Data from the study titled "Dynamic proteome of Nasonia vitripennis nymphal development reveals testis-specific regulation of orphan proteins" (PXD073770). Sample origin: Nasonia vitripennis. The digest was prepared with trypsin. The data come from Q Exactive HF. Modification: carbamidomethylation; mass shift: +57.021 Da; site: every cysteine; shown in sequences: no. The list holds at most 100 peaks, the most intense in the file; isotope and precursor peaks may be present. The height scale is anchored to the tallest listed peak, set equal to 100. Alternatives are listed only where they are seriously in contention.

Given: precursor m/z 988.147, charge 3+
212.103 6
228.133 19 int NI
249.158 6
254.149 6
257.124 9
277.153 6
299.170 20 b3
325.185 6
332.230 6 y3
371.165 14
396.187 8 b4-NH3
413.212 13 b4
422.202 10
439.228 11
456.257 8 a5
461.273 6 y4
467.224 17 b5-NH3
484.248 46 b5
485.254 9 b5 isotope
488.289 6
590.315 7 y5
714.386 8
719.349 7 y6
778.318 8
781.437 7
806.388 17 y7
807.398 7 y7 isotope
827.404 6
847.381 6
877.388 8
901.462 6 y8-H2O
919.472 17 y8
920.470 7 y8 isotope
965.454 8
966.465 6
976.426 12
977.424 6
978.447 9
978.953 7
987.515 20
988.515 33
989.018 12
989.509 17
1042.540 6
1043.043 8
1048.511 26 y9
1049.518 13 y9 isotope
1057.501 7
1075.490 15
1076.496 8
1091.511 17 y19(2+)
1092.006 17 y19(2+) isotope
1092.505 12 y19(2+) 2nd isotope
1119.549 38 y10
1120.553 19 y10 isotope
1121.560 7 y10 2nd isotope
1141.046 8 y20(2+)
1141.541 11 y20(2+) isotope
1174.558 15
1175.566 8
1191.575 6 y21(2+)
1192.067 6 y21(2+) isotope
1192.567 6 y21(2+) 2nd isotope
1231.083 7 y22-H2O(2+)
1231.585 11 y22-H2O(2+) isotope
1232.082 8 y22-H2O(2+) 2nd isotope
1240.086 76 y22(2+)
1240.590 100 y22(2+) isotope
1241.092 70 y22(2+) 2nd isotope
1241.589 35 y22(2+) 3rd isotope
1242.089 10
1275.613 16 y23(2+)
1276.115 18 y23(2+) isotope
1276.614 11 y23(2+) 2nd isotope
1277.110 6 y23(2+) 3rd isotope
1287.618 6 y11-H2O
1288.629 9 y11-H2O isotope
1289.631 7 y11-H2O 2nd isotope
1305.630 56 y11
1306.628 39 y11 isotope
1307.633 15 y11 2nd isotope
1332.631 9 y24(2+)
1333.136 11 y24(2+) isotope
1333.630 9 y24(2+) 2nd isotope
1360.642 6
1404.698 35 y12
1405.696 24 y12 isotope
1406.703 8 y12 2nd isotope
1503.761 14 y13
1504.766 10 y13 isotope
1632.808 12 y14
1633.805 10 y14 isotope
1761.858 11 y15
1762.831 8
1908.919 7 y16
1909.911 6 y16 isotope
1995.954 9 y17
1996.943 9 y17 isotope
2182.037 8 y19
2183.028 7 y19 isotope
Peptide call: ANINAPTVGESFEEVVWAELSEEEGKK 0.99
Modifications: none | Elemental formula: C130H200N32O47 | Calculated mass: 2961.4244 Da | Bonds covered: 21 of 26 | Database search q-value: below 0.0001 | Species: Nasonia vitripennis